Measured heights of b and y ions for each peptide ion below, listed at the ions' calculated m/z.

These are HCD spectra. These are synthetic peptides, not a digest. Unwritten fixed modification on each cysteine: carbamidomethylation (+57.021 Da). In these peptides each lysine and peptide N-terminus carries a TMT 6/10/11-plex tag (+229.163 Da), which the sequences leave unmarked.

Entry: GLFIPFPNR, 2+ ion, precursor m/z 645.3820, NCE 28
175.119 35 y1
287.192 12 b1
386.215 12 y3
400.276 27 b2
533.283 3 y4
547.344 37 b3
630.336 64 y5
660.428 100 b4
743.420 13 y6
757.481 3 b5
890.488 17 y7
904.549 39 b6
1003.572 7 y8
1115.645 12 b8

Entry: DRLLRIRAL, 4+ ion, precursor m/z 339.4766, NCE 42
132.102 23 y1
203.139 8 y2
251.153 100 b2^2
295.194 25 b5^3
307.695 10 b3^2
314.716 38 y5^2
345.197 71 b1
359.240 59 y3
364.237 20 b4^2
371.258 44 y6^2
427.800 9 y7^2
442.287 5 b5^2
472.324 29 y4
498.829 25 b6^2
501.298 2 b2
612.399 13 b8^2
727.466 4 b4

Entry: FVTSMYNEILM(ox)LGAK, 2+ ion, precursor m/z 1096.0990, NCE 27
376.276 91 y1
377.239 55 b1
447.313 36 y2
476.307 75 b2
504.334 100 y3
577.355 47 b3
617.418 49 y4
664.387 31 b4
764.454 37 y5
795.427 42 b5
877.538 49 y6
958.491 43 b6
990.622 30 y7
1072.533 25 b7
1201.576 27 b8
1233.707 26 y9
1314.660 31 b9
1396.771 21 y10
1427.744 27 b10

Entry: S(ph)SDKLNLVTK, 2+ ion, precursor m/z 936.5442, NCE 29
376.276 54 y1
397.169 13 b1
477.323 68 y2
576.392 27 y3
599.228 23 b3
637.434 100 y7^2
689.476 18 y4
694.948 11 y8^2
698.386 7 b8^2
738.464 59 y9^2
803.519 26 y5
916.603 15 y6
1273.861 37 y7
1395.765 8 b8
1475.920 8 y9

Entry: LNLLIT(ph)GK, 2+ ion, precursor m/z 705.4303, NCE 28
343.254 24 b1
376.276 8 y1
433.297 100 y2
457.297 15 b2
570.381 18 b3
614.311 8 y3
683.465 32 b4
727.395 5 y4
796.549 21 b5
840.479 3 y5
953.563 2 y6
1067.606 5 y7

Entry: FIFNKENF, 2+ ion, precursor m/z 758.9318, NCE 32
377.239 78 b1
490.323 60 b2
554.850 29 b5^2
619.371 60 b6^2
637.391 33 b3
676.392 100 b7^2
751.434 23 b4
766.430 31 y4
880.473 42 y5
1027.541 98 y6
1140.625 82 y7

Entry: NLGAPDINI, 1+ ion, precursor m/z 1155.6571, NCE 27
344.213 13 b1
457.297 25 b2
514.319 22 b3
571.309 15 y5
585.356 100 b4
642.346 4 y6
682.409 2 b5
797.435 53 b6
812.451 4 y8
910.520 27 b7
1024.562 21 b8

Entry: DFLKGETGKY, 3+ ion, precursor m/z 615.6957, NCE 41
182.081 2 y1
345.197 100 b1
481.807 24 b4^2
492.266 66 b2
510.318 8 b5^2
539.339 18 y2
574.839 35 b6^2
596.361 45 y3
605.350 61 b3
620.869 28 y7^2
625.363 11 b7^2
653.874 13 b8^2
677.411 19 y8^2
697.408 58 y4
750.945 48 y9^2
826.451 15 y5
883.472 91 y6
962.608 10 b4
1148.672 10 b6
1240.730 4 y7

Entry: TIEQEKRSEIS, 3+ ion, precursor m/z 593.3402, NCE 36
106.050 6 y1
219.134 11 y2
331.218 19 b1
444.302 26 b2
474.787 100 y6^2
539.309 2 y7^2
573.345 68 b3
591.310 6 y5
594.355 49 b6^2
603.338 74 y8^2
667.859 13 y9^2
701.403 17 b4
724.401 19 y10^2
780.443 6 b9^2
830.446 28 b5
948.568 2 y6